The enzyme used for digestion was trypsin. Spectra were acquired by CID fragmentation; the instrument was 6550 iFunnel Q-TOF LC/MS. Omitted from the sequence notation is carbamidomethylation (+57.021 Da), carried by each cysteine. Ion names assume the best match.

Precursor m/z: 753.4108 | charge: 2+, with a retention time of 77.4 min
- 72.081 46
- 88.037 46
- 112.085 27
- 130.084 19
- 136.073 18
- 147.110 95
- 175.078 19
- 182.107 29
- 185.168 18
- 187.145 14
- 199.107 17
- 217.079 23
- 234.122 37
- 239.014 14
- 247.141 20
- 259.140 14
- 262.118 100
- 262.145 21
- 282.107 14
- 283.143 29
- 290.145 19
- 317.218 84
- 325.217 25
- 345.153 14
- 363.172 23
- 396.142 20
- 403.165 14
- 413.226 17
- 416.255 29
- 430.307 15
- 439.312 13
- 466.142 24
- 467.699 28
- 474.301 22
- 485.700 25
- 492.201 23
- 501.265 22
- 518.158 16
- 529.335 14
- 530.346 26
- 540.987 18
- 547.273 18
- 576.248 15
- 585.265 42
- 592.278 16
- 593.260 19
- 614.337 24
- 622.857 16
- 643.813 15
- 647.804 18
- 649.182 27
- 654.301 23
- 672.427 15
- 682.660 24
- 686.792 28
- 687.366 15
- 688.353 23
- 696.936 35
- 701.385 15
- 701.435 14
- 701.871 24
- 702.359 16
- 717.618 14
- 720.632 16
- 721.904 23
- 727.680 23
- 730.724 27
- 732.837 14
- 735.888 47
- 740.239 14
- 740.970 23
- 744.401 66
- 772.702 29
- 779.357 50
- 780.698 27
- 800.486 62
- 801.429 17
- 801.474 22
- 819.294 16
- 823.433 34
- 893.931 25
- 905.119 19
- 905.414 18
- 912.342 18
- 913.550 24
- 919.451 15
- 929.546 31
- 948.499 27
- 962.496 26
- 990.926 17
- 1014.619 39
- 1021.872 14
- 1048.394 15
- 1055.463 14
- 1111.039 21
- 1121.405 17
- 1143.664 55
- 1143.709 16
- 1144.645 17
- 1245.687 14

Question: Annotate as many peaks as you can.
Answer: y3 +GLK (317.218), y4 +I (430.307), y7 +ELQ (800.486), y9 +TI (1014.619), y10 +E (1143.664), y11 2+ +T (622.857), b2 +NF (262.118), b3 +T (363.172), b4 +E (492.201), b5 +T (593.260), y1-NH3 (130.084), y11-NH3 2+ (614.337), b3-H2O (345.153), a2 (234.122), parent-H2O 2+ (744.401)

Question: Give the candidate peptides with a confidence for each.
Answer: NFTETIELQIGLK
Confidence: 99%
Next best: none

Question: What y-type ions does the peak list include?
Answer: y3, y4, y7, y9, y10 and y11.